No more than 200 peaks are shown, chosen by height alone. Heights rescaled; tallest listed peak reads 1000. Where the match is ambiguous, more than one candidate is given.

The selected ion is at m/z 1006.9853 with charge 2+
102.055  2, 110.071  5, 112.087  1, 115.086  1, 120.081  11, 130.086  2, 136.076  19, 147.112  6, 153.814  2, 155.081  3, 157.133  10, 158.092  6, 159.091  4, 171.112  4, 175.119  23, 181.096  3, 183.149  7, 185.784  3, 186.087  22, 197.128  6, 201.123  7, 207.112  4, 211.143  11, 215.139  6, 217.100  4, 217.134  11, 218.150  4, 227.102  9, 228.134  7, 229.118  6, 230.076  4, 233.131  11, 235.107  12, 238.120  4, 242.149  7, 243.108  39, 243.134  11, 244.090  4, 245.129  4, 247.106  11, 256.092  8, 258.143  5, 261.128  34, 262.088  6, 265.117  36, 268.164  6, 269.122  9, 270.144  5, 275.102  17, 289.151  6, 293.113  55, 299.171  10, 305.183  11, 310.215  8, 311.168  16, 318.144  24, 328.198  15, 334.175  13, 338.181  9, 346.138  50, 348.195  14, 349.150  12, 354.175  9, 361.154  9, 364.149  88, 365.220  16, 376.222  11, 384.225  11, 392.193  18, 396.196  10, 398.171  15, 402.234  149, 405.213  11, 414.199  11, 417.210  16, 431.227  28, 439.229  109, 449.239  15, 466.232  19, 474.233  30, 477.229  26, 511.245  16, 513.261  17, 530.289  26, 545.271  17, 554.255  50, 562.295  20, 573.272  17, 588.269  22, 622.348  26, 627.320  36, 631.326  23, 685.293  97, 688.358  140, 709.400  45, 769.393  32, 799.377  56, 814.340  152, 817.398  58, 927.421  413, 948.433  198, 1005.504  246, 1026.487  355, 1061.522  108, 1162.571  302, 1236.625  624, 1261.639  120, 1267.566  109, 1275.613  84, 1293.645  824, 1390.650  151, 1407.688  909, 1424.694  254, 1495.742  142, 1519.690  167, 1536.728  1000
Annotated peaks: 102.055 (a1); 112.087 (immonium R-NH3); 136.076 (immonium Y); 155.081 (int. GP); 158.092 (y1-NH3); 175.119 (y1); 183.149 (int. PI-CO); 207.112 (int. YA-CO); 211.143 (int. PI); 215.139 (int. IE-CO); 235.107 (int. YA); 243.134 (int. IE); 244.090 (int. EN); 265.117 (a2); 268.164 (int. GPI); 269.122 (int. NGP); 275.102 (b2-H2O); 293.113 (b2); 338.181 (y2); 346.138 (b3-H2O); 364.149 (b3); 414.199 (int. IENG); 439.229 (y3); 449.239 (a4); 477.229 (b4); 554.255 (y4); 588.269 (b5-H2O); 685.293 (y5); 814.340 (y6); 927.421 (y7); 1026.487 (y8); 1236.625 (y10); 1293.645 (y11); 1390.650 (y12-NH3); 1407.688 (y12); 1536.728 (y13)
Call: EYAIENGPIVLEMDTYR
Confidence: confident, 99%
PTMs: none; Molecular formula: C89H137N21O30S; Precursor mass error: -0.0 ppm; Explained intensity: 63%; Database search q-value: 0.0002; Source protein: Pyruvate dehydrogenase E1 component subunit alpha (PPAR00522_LOCUS11481, A0A7S0UY10)

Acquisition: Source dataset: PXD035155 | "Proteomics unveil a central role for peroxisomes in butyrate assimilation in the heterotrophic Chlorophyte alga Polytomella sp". Taxonomy: Polytomella sp. SAG 198.80. Recorded for this sample: strain: SAG 198.80; material: cells; medium: HBP medium with butyrate (1 gC/L); time: exponential growth phase. Proteolysis: trypsin. These spectra were measured on Q Exactive HF.